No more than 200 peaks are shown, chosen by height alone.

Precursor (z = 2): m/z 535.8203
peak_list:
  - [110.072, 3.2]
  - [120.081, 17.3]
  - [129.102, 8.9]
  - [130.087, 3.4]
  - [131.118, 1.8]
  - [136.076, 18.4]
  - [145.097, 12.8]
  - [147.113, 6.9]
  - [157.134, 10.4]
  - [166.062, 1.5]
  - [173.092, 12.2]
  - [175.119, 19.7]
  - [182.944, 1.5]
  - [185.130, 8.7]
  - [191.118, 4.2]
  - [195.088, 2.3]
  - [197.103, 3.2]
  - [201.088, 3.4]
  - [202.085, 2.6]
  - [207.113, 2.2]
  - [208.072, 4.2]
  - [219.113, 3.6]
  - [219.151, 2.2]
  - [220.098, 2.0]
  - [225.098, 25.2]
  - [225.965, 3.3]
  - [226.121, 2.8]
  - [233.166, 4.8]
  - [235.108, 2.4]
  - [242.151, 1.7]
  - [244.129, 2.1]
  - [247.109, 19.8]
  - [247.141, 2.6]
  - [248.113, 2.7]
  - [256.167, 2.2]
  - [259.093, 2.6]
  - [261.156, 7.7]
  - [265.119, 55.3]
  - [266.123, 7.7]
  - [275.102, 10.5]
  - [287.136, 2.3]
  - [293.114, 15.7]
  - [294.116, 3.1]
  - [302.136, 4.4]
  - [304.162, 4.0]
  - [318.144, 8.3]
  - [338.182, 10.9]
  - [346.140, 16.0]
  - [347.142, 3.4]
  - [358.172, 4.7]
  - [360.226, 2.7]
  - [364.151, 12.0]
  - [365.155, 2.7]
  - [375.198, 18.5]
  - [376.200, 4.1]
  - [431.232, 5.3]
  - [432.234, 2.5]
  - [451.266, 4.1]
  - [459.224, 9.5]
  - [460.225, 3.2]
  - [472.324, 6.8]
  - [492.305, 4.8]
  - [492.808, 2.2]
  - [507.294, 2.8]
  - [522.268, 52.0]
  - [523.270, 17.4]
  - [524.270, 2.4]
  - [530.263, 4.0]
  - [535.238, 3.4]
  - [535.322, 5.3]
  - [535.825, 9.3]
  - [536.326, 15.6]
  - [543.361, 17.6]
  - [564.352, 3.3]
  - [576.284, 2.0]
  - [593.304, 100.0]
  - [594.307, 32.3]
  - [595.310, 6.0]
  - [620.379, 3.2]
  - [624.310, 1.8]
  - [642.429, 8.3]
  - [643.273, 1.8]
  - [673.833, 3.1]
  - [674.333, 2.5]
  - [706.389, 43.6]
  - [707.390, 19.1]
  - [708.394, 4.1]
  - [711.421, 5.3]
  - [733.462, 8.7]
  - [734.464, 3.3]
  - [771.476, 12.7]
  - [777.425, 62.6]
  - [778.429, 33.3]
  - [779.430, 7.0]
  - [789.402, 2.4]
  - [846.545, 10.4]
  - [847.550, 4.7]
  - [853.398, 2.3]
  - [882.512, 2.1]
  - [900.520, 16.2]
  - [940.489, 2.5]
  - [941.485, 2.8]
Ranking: {"SHLLLFVNK": "99%"}
Theoretical neutral mass: 1069.6284 Da; Error: -2.2 ppm; Cleavages seen: 8 of 8; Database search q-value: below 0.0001; Precursor neutral mass: 1069.626 Da; Order not shown by the fragments: none
Assignments:
* 147.11 = y1
* 261.16 = y2
* 360.23 = y3
* 507.29 = y4
* 620.38 = y5
* 733.46 = y6
* 846.55 = y7
* 492.31 = y8²⁺
* 225.10 = b2
* 338.18 = b3
* 451.27 = b4
* 564.35 = b5
* 711.42 = b6
* 129.10 = y1-H2O
* 130.09 = y1-NH3
* 244.13 = y2-NH3
* 197.10 = a2
* 535.83 = parent²⁺
* 110.07 = imm. H
* 120.08 = imm. F
* 492.81 = y8²⁺ iso1
* 734.46 = y6 iso1
* 847.55 = y7 iso1
Likely co-fragmented peptide: EYALAFAER (2+, m/z 535.27): y1 175.12, b2 293.11, y2 304.16, b3 364.15, y3 375.20, y4 522.27, y5 593.30, y6 706.39, y7 777.43, y8 940.49

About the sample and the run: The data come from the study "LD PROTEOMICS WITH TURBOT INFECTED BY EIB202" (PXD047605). The sample was obtained from Scophthalmus maximus. Experimental condition: material: liver lipid droplets; time: 48 hours post-injection; treatment: PBS injection (control). Digestion was done with trypsin. Acquisition details: instrument Q Exactive HF, fragmentation HCD.